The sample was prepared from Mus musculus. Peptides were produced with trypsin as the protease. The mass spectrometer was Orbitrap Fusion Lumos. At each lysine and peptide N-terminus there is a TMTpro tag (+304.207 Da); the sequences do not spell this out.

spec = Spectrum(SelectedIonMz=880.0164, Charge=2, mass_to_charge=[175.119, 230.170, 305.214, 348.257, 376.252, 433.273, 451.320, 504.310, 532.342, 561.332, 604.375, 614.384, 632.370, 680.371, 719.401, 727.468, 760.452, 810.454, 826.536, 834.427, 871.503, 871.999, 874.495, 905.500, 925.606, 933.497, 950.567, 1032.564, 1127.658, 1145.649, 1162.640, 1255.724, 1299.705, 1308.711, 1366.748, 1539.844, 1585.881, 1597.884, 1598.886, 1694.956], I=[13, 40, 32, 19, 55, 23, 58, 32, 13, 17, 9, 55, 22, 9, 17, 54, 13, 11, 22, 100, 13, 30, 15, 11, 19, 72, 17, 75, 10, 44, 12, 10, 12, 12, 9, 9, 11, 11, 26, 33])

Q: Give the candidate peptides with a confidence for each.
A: AQGASDVVLYK
Confidence in the match: 0.99
Other candidates: none

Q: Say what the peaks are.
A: b6 834.427 | b8 1032.564 | b7 933.497 | y1 451.320 | y2 614.384 | b1 376.252 | y3 727.468 | b9 1145.649 | tag ion 305.214 | b2 504.310 | b4 632.370 | y4 826.536 | y5 925.606 | a1 348.257 | b5 719.401 | b3 561.332 | parent-NH3^2+ 871.503 | b10 1308.711 | a7 905.500 | y7 1127.658 | y9 1255.724 | y10-NH3 1366.748 | a4 604.375

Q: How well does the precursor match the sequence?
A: Taking 880.0159 as the calculated m/z, the error equals +0.5 ppm.

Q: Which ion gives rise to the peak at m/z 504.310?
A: The signal at m/z 504.310 corresponds to b2, namely the first 2 residues (AQ), charge 1+.